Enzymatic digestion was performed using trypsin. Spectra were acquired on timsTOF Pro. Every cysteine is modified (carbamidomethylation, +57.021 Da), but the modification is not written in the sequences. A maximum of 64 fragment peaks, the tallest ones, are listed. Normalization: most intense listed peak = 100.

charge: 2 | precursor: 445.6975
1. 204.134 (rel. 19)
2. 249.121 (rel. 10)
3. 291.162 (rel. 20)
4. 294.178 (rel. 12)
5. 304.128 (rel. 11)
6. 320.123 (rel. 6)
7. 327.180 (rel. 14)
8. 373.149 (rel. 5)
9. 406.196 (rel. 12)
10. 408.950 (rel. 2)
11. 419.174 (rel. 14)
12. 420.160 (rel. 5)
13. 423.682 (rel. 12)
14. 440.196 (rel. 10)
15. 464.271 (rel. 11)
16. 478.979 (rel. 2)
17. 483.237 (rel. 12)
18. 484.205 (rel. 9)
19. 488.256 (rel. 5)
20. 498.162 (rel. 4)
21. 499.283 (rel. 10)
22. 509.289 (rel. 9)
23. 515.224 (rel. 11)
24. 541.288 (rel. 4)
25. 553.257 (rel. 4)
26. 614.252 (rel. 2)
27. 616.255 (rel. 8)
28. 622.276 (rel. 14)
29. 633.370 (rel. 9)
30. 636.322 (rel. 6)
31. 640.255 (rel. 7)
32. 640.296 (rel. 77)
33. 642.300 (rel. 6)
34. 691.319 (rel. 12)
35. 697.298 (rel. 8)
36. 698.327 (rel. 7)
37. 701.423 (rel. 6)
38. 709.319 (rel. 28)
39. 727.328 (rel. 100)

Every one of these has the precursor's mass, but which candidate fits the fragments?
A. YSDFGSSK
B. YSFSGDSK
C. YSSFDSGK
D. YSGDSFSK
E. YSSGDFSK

Answer: C
Match counts for b and y ions: 2 for A, 3 for B, 6 for C, 2 for D and 3 for E.

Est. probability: 0.99
Peak assignments:
204.134	y_2+
291.162	y_3+
406.196	y_4+
553.257	y_5+
640.296	y_6+
727.328	y_7+
622.276	y_6-H2O+
709.319	y_7-H2O+
320.123	b_3-H2O+